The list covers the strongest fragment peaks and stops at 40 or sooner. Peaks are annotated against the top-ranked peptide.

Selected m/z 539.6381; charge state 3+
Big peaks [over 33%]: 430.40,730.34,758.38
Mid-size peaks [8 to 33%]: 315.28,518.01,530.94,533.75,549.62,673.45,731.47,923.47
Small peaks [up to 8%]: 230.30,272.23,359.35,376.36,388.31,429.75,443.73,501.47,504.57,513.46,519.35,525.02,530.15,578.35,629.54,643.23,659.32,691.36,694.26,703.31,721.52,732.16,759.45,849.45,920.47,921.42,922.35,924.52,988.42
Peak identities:
| m/z | ion |
|---|---|
| 272.23 | y2 |
| 315.28 | y3++ |
| 430.40 | y5++ or b6++ |
| 530.15 | b3 |
| 533.75 | p-H2O+++ |
| 643.23 | b4 |
| 673.45 | b8++ |
| 758.38 | y4 |
| 759.45 | y4 iso1 |
| 988.42 | b7 |
Possible sequences:
1) [+229.1629]-ENGIDTEK[+229.1629]PR [high, 98%]
Mods: a TMT 6/10/11-plex tag on the N-terminus and a TMT 6/10/11-plex tag on K8; Precursor mass error: -0.7 ppm; Matched intensity: 53%; Cleavages seen: 5 of 9; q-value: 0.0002; From protein: A-kinase anchor protein 5 (Akap5, D3YVF0); Protein positions: 637-646; Species: Mus musculus; Residues whose order the peaks leave open: E1-G3, D5-T6, P9-R10

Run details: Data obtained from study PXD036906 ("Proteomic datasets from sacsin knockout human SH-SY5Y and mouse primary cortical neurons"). Organism: Mus musculus. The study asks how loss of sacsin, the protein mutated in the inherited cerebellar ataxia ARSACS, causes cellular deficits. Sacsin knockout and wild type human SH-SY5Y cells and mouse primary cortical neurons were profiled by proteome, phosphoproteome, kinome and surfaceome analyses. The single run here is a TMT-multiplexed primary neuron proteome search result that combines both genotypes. The protease used was trypsin. Dissociation method: CID. Fragment tolerance: 0.5 m/z.